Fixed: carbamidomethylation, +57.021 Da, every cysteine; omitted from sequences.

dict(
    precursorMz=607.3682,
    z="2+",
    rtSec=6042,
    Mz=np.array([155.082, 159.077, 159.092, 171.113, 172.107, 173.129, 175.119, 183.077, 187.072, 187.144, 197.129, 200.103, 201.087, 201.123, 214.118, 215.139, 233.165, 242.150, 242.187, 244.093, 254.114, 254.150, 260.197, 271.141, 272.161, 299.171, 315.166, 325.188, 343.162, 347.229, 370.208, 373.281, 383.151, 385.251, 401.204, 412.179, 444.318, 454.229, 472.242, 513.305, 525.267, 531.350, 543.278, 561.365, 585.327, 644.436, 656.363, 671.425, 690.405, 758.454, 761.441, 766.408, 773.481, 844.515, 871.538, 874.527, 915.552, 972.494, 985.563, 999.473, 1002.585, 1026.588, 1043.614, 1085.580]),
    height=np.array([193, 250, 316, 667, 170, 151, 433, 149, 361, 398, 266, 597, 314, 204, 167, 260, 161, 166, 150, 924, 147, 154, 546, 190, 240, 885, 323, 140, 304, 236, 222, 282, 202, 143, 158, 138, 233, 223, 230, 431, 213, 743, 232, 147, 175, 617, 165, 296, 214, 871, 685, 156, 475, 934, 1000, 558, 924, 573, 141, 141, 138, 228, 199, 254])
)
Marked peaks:
* 260.20 = y2 +LK
* 373.28 = y3 +I
* 444.32 = y4 +A
* 531.35 = y5 +S
* 644.44 = y6 +I
* 773.48 = y7 +E
* 844.52 = y8 +A
* 915.55 = y9 +A
* 1043.61 = y10 +Q
* 171.11 = b2 +GI
* 299.17 = b3 +Q
* 370.21 = b4 +A
* 242.19 = y2-H2O
* 1026.59 = y10-NH3
* 513.31 = y10-H2O++
* 254.15 = internal-ISA-H2O
* 271.14 = internal-QAA
* 272.16 = internal-ISA
* 401.20 = internal-AEIS
Top candidate: GIQAAEISAILK (0.99)
Molecular formula: C54H96N14O17; Theoretical neutral mass: 1212.7078 Da; Precursor error: +11.6 ppm; Explained intensity: 38%; Cleavages seen: 9 of 11; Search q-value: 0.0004; Neutral mass: 1212.722 Da; Order taken from the database: G1-I2, L11-K12

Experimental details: The digest was prepared with trypsin. The instrument was Q Exactive.